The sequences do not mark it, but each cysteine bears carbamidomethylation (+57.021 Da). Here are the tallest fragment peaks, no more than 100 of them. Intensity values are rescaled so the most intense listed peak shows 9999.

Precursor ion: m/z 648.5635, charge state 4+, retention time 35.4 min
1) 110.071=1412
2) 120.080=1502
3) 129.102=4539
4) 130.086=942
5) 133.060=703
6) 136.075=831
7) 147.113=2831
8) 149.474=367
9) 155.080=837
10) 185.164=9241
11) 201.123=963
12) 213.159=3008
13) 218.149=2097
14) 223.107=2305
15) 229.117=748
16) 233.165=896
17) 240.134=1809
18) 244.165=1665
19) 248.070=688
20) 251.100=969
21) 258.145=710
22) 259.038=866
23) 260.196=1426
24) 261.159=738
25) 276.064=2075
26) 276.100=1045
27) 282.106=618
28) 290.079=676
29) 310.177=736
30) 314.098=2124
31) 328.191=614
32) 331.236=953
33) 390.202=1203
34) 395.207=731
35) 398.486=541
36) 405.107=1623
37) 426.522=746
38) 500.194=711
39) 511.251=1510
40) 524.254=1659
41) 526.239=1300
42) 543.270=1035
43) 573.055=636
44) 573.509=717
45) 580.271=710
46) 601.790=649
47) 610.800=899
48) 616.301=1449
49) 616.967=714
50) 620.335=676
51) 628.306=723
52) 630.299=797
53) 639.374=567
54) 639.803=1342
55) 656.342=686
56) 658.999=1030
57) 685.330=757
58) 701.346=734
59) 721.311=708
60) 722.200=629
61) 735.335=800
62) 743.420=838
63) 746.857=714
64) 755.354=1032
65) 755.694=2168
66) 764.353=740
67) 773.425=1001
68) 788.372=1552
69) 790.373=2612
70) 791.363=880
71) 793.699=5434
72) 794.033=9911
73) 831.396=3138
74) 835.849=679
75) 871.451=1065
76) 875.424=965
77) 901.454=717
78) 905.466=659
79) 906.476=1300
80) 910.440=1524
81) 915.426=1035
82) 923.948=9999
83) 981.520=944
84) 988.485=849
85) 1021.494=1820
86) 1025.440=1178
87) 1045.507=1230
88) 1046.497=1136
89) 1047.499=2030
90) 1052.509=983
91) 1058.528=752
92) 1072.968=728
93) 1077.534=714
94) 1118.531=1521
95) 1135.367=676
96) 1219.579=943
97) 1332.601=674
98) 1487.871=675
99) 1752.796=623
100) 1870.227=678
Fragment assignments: 110.071 -> Imm-H | 120.080 -> Imm-F | 129.102 -> y1-H2O | 130.086 -> y1-NH3 | 147.113 -> y1 | 155.080 -> internal PG | 185.164 -> a2 | 201.123 -> y2-NH3 | 213.159 -> b2 | 218.149 -> y2 | 229.117 -> internal LD | 240.134 -> internal EK-H2O | 248.070 -> internal SC | 258.145 -> internal EK | 276.064 -> internal DC | 290.079 -> internal CE | 310.177 -> b3-H2O | 328.191 -> b3 | 331.236 -> y3 | 405.107 -> internal DCE | 524.254 -> y9++ | 601.790 -> y11-NH3++ | 616.301 -> y17+++ | 628.306 -> internal PGISCL | 630.299 -> b11++ | 658.999 -> y18+++ | 746.857 -> y13++ | 755.354 -> y20+++ | 755.694 -> y20+++ iso1 | 764.353 -> b14-NH3++ | 790.373 -> y14++ | 793.699 -> y21+++ | 794.033 -> y21+++ iso1 | 831.396 -> y22+++ | 875.424 -> y16++ | 910.440 -> y8 | 915.426 -> y17-NH3++ | 923.948 -> y17++ | 1047.499 -> y9 | 1052.509 -> y19++ | 1118.531 -> y10 | 1219.579 -> y11
Likeliest peptide: VLDCEKPGISCLTAHCNFSALAK (prob. 99%)
Mods: only the fixed ones
Molecular formula: C110H179N31O35S3
Calculated mass: 2590.2342 Da
Precursor mass error: -3.6 ppm
Residues the ladder does not order: G8-I9, C16-A20

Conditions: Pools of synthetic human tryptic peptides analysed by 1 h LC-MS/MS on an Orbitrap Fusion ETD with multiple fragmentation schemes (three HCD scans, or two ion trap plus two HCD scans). Conditions of this sample: run type: standard. Fragmentation | HCD. No biological sample was used; the peptides were synthesised.